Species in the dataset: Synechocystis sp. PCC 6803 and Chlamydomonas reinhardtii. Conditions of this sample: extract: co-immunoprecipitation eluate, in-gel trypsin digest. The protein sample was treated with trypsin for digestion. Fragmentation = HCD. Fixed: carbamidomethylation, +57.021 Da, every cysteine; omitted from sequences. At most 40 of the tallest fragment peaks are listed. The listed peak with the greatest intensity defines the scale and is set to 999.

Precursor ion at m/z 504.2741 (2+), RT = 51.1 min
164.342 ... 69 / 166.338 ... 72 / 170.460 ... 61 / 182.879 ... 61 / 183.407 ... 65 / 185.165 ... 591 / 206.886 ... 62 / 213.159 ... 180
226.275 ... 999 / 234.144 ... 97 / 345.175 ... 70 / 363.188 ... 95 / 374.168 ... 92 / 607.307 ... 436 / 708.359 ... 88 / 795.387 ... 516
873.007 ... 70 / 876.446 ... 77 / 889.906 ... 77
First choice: LVSTPFESK [almost certain]
Mods: none
Molecular formula: C46H74N10O15
Matched intensity: 59%
Backbone bonds with an ion: 5 of 8
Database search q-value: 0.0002
Source protein: RNA helicase (CHLRE_03g182950v5, A0A2K3DXU4)
Residues: 584-592
Organism: Chlamydomonas reinhardtii
Neutral mass: 1006.534 Da
What each peak is:
185.17  a2
213.16  b2
234.14  y2
345.18  y3-H2O
363.19  y3
374.17  internal PFE
607.31  y5
708.36  y6
795.39  y7
876.45  y8-H2O